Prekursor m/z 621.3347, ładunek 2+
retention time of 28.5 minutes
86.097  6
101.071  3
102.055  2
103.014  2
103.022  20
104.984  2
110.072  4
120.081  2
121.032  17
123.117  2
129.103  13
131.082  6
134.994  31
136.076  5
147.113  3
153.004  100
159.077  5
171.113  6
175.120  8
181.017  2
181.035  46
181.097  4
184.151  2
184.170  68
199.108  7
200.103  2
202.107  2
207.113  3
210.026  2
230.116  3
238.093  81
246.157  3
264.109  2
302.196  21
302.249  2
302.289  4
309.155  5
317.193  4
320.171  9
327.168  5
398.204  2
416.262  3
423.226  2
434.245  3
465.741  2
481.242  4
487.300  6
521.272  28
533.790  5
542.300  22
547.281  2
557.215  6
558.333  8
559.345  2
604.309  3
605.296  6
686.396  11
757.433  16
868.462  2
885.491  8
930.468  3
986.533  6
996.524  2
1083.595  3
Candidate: ASPTQAQAAVAAR (confidence 0.99)
Modified residues: none; Calculated mass: 1240.6524 Da; Precursor mass error: +2.0 ppm; Share of listed intensity explained: 18%; Cleavages seen: 11 of 12; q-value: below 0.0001; Source protein: Large ribosomal subunit protein uL1c (Esi_0076_0092, D8LST1); Location: 38-50; Stretches of unproven order: A1-S2
What each peak is: 542.300 [y11 2+]; 757.433 [y8]; 686.396 [y7]; 885.491 [y9]; 558.333 [y6]; 175.120 [y1]; 986.533 [y10]; 487.300 [y5]; 131.082 [a2]; 159.077 [b2]; 533.790 [y11-NH3 2+]; 317.193 [y3]; 1083.595 [y11]; 101.071 [Imm-Q]; 246.157 [y2]; 416.262 [y4]; 868.462 [y9-NH3]

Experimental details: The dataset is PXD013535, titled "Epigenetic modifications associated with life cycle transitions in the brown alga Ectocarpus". The sample derives from Ectocarpus siliculosus. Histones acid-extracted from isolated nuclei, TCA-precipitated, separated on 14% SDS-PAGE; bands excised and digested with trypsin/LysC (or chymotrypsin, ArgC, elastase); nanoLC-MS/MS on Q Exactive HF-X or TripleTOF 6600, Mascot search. Conditions of this sample: strain: Ec32; material: histones from isolated nuclei; extract: acid-extracted histones, SDS-PAGE gel band, protease digest. Proteins were cut into peptides with trypsin. Acquired on Q Exactive HF-X with HCD.